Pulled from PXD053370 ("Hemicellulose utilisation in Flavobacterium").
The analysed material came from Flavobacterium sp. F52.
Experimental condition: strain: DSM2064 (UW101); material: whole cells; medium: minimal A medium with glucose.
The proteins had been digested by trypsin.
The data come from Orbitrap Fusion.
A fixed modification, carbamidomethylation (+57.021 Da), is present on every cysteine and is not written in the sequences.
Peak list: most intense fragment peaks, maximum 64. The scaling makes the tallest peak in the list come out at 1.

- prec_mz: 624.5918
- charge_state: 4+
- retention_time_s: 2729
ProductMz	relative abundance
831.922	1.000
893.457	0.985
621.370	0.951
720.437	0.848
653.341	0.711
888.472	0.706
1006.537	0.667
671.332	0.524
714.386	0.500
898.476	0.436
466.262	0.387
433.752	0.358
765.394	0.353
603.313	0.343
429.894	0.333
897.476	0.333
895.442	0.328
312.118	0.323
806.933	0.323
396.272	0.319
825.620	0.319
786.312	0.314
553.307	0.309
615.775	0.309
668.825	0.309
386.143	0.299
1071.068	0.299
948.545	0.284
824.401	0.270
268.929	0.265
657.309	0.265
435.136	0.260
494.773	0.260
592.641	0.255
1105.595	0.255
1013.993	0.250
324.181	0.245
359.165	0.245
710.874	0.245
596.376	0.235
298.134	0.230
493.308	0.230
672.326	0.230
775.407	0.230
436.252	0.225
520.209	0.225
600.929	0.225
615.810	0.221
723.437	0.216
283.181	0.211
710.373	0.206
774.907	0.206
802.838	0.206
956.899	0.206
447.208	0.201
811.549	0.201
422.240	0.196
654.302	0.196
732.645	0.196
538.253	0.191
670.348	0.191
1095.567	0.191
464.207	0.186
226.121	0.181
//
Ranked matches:
- GKLPPQVIDLEEAVLGAMMIDKK [45%]
- GKLPPQVLDLEEAVLGAMMIDKK [45%]
The sequence fits with Ile and with Leu.
Neutral mass: 2494.338 Da
Fragment annotation (best match): 765.394 = y6, 893.457 = y8, 1006.537 = y9, 1105.595 = y10, 553.307 = y10^2, 653.341 = y12^2, 831.922 = y15^2, 888.472 = y16^2, 592.641 = y16^3, 493.308 = b5, 621.370 = b6, 720.437 = b7, 948.545 = b9, 494.773 = y9-18^2, 466.262 = b9-17^2, 422.240 = PPQV internal, 436.252 = LPPQ internal, 447.208 = AMMI internal